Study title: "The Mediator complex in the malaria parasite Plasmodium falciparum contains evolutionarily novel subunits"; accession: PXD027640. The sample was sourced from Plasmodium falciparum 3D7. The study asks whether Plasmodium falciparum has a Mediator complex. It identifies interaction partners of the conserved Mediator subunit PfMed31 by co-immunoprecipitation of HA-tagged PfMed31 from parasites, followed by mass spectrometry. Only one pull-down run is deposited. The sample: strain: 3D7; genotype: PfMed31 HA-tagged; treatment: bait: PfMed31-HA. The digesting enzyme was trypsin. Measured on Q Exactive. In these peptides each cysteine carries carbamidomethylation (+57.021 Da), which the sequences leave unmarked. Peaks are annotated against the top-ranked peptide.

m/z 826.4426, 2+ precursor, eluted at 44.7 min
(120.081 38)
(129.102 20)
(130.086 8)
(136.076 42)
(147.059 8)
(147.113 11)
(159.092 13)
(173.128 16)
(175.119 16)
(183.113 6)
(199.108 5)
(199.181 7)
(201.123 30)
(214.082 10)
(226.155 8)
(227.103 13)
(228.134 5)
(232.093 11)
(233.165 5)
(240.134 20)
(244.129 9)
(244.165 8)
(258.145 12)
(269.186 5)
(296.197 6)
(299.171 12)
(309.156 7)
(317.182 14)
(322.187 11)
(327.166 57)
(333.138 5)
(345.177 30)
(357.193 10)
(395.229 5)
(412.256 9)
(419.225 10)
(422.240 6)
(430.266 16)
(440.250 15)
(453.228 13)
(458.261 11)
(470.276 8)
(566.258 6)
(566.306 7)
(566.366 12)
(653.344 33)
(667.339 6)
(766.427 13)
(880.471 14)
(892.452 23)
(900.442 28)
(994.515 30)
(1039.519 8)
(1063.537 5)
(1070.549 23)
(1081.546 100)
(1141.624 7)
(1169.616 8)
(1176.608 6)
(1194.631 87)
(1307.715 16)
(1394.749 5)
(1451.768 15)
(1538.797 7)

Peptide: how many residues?
It contains 15 residues.

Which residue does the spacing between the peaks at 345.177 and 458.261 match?
A gap of 113.084 fits leucine or isoleucine (L/I), residue mass 113.084.

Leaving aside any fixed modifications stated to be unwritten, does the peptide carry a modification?
No, nothing to report.

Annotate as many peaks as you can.
  175.119 y1
  322.187 y2
  453.228 y3
  566.306 y4
  653.344 y5
  766.427 y6
  880.471 y7
  994.515 y8
  1081.546 y9
  1194.631 y10
  1307.715 y11
  1394.749 y12
  1451.768 y13
  1538.797 y14
  201.123 b2
  258.145 b3
  345.177 b4
  458.261 b5
  1063.537 y9-H2O
  183.113 b2-H2O
  240.134 b3-H2O
  327.166 b4-H2O
  440.250 b5-H2O
  173.128 a2
  317.182 a4
  430.266 a5
  214.082 internal SGS-H2O
  228.134 internal NI
  232.093 internal SGS
  120.081 imm. F

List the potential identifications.
ISGSILSNNISLMFR
Chance of being right: 0.99

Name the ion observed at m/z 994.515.
The peak at m/z 994.515 comes from y8, that is, the last 8 residues (NNISLMFR), charge 1+.

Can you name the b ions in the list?
b2, b3, b4 and b5.

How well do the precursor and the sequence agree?
Compared with the calculated m/z (826.4454), the error amounts to -3.4 ppm.